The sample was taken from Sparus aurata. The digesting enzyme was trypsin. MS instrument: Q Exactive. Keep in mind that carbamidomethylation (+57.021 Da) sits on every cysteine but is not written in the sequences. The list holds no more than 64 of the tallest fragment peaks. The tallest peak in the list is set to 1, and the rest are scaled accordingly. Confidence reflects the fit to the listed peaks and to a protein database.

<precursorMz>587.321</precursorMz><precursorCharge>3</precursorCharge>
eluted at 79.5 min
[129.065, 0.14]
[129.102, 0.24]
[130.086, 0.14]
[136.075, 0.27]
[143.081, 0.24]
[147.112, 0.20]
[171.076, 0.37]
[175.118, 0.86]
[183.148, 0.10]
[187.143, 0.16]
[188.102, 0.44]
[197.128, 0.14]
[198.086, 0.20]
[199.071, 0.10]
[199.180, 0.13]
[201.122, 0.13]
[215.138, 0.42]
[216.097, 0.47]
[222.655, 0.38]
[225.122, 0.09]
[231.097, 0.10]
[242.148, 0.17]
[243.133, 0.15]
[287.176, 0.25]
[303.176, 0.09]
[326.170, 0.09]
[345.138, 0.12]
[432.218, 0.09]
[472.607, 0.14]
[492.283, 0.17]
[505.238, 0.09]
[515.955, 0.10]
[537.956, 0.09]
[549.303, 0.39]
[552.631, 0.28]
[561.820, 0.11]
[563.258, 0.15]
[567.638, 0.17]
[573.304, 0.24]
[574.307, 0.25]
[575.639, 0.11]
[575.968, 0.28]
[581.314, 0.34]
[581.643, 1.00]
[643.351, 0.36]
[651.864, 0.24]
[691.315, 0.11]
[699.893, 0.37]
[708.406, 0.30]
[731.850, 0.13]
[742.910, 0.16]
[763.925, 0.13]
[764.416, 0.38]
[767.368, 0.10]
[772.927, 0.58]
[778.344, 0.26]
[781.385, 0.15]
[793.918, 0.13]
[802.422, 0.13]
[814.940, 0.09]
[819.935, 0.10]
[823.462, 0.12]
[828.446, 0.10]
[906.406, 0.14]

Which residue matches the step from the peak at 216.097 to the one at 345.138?
The match is glutamate (E): gap 129.041, residue mass 129.043.

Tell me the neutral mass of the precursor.
M = (m/z − 1.00728) × 3 = 1758.941 Da.

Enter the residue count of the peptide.
It contains 14 residues.

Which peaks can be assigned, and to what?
[(175.118, "y1"), (222.655, "y3++"), (287.176, "y4++"), (492.283, "y8++"), (651.864, "y10++"), (708.406, "y11++"), (472.607, "y11+++"), (772.927, "y12++"), (549.303, "y13+++"), (216.097, "b2"), (345.138, "b3"), (561.820, "y9-NH3++"), (643.351, "y10-NH3++"), (699.893, "y11-NH3++"), (763.925, "y12-H2O++"), (764.416, "y12-NH3++"), (814.940, "y13-NH3++"), (198.086, "b2-H2O"), (199.071, "b2-NH3"), (188.102, "a2"), (581.314, "precursor-H2O+++"), (581.643, "precursor-NH3+++"), (215.138, "internal-EL-CO"), (225.122, "internal-EL-H2O"), (231.097, "internal-TE"), (243.133, "internal-EL"), (136.075, "imm(Y)")]

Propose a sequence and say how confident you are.
NTELYRPALEELRR (confidence 99%)